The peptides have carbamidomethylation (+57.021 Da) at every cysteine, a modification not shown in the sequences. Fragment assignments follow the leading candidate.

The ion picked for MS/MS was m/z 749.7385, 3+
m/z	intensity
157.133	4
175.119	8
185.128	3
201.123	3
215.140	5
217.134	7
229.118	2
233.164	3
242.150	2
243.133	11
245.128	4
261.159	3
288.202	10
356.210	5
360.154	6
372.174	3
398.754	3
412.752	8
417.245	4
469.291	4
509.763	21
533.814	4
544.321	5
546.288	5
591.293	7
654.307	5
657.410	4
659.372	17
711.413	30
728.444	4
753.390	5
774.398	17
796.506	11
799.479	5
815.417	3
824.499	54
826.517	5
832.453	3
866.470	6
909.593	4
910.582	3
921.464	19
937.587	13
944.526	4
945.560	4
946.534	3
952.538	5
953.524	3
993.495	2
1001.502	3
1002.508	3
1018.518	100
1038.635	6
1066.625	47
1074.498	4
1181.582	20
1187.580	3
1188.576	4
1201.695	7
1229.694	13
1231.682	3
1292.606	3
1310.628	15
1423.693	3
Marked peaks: 175.119 [y1 +R], 288.202 [y2 +I], 417.245 [y3 +E], 546.288 [y4 +E], 659.372 [y5 +L], 774.398 [y6 +D], 921.464 [y7 +F], 1018.518 [y8 +P], 509.763 [y8 2+], 1181.582 [y9 +Y], 591.293 [y9 2+], 1310.628 [y10 +E], 1423.693 [y11 +I], 711.413 [b7], 356.210 [b7 2+], 824.499 [b8 +I], 412.752 [b8 2+], 937.587 [b9 +I], 469.291 [b9 2+], 1066.625 [b10 +E], 533.814 [b10 2+], 1229.694 [b11 +Y], 1001.502 [y8-NH3], 1292.606 [y10-H2O], 796.506 [a8], 1038.635 [a10], 1201.695 [a11], 201.123 [int(DL-CO)], 215.140 [int(IE-CO)], 217.134 [int(PF-CO)], 229.118 [int(DL)], 243.133 [int(IE)], 245.128 [int(PF)], 360.154 [int(PFD)], 372.174 [int(LEE)], 1002.508 [y8-NH3 iso1]
Suggested sequence: VRVPTTGIIEYPFDLEEIR
Posterior probability: 99%
Lower-ranked matches: nothing close
Chemical formula: C103H163N25O31; Share of listed intensity explained: 83%; Bonds covered: 12 of 18; Precursor neutral mass: 2246.194 Da

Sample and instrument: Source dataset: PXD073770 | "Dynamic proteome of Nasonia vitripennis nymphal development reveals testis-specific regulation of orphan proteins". Material from Nasonia vitripennis was analysed. Enzyme used for proteolysis: trypsin. The peptides were measured on Q Exactive HF.